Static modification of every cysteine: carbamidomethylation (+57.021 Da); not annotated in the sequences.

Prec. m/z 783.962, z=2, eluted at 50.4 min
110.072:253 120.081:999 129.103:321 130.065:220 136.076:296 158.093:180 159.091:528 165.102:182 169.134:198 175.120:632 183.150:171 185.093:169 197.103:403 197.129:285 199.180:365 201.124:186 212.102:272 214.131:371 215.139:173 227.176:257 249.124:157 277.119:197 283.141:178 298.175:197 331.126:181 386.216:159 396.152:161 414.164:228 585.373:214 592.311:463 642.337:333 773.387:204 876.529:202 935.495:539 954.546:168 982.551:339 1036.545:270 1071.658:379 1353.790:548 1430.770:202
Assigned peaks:
ion	m/z
y1	175.12
y5	585.37
y9	1071.66
y12	1353.79
b2	214.13
b9	982.55
y1-17	158.09
b2-17	197.10
int. PNA	283.14
int. PVT	298.18
Imm-Y	136.08
Top candidate: GRPNAPYLIPVTLR (prob. 90%)
Formula: C72H119N21O18; Matched intensity: 32%; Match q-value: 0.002; From protein: TatD family hydrolase (OGH68_14575, A0ABY6I6F9); Protein positions: 259-272; Protein's organism: Streptomyces peucetius; Observed mass: 1565.909 Da; Residues whose order the peaks leave open: G1-R2, P3-A5, P6-I9, P10-L13

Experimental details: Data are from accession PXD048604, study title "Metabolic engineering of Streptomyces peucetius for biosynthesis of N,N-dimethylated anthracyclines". The sample under study is from Streptomyces peucetius subsp. caesius. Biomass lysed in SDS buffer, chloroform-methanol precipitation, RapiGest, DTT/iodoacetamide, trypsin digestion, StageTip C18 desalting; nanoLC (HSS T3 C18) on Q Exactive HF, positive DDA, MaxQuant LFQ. The proteins had been digested by trypsin. The spectra come from Q Exactive HF, and fragmentation was by HCD.